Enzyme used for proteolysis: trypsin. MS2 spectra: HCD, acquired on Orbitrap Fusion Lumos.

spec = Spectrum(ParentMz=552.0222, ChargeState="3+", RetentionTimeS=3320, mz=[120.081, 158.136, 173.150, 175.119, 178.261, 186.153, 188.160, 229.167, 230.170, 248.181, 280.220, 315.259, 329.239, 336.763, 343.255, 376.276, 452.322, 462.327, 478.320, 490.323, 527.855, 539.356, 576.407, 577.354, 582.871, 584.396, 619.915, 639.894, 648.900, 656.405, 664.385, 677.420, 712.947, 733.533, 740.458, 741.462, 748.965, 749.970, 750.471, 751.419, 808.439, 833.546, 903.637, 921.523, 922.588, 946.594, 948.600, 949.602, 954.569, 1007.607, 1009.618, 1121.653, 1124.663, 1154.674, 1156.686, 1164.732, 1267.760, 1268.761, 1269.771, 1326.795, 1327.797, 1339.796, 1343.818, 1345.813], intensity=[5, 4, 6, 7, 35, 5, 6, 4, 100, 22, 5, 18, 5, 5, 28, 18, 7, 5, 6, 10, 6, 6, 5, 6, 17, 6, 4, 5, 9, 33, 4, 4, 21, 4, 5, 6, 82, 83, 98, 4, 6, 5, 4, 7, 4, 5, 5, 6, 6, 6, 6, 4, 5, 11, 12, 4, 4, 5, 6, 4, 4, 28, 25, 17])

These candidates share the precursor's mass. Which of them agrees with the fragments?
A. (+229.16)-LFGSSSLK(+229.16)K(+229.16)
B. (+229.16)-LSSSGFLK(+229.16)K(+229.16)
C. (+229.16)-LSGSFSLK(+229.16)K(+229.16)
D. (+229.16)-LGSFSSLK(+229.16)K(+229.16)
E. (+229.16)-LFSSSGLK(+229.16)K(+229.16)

Candidate E. b and y ions matched: 10 for A, 7 for B, 7 for C, 7 for D and 16 for E.

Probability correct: 0.99
Assignments: 376.28 -> y(1), 733.53 -> y(2), 903.64 -> y(4), 452.32 -> y(4)++, 539.36 -> y(6)++, 1164.73 -> y(7), 582.87 -> y(7)++, 656.41 -> y(8)++, 343.26 -> b(1), 490.32 -> b(2), 577.35 -> b(3), 664.39 -> b(4), 751.42 -> b(5), 808.44 -> b(6), 921.52 -> b(7), 639.89 -> b(8)++, 315.26 -> a(1), 462.33 -> a(2), 120.08 -> Imm-F, 230.17 -> whole tag